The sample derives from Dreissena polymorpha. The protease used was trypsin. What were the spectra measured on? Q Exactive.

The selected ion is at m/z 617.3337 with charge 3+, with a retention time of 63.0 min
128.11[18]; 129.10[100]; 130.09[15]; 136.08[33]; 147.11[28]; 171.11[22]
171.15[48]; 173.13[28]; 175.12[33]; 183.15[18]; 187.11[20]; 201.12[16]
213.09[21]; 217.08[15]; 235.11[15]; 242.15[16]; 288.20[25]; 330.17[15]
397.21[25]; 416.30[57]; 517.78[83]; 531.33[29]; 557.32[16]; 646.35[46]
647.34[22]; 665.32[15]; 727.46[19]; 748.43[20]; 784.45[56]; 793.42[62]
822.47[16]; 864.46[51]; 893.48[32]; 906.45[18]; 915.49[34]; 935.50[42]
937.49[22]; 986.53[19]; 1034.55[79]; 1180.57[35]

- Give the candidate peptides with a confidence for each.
  KVSEILGGMAAFDDLRK
Est. probability: 99%

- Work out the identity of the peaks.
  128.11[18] ?; 129.10[100] y1-H2O+; 130.09[15] y1-NH3+; 136.08[33] ?; 147.11[28] y1+; 171.11[22] LG internal
171.15[48] ?; 173.13[28] ?; 175.12[33] ?; 183.15[18] ?; 187.11[20] VS internal; 201.12[16] ?
213.09[21] ?; 217.08[15] SE internal; 235.11[15] ?; 242.15[16] ?; 288.20[25] ?; 330.17[15] SEI internal
397.21[25] y6++; 416.30[57] y3+; 517.78[83] ?; 531.33[29] y4+; 557.32[16] b5+; 646.35[46] y5+
647.34[22] ?; 665.32[15] ?; 727.46[19] ?; 748.43[20] ?; 784.45[56] b8+; 793.42[62] y6+
822.47[16] ?; 864.46[51] y7+; 893.48[32] ?; 906.45[18] ?; 915.49[34] b9+; 935.50[42] y8+
937.49[22] ?; 986.53[19] b10+; 1034.55[79] ?; 1180.57[35] y11+

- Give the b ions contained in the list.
  b5, b8, b9 and b10.

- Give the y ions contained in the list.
  y1, y3, y4, y5, y6, y7, y8 and y11.

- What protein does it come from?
  Glycosyl hydrolase family 13 catalytic domain-containing protein (DPMN_099351, A0A9D4R7K3), residues 180 to 196.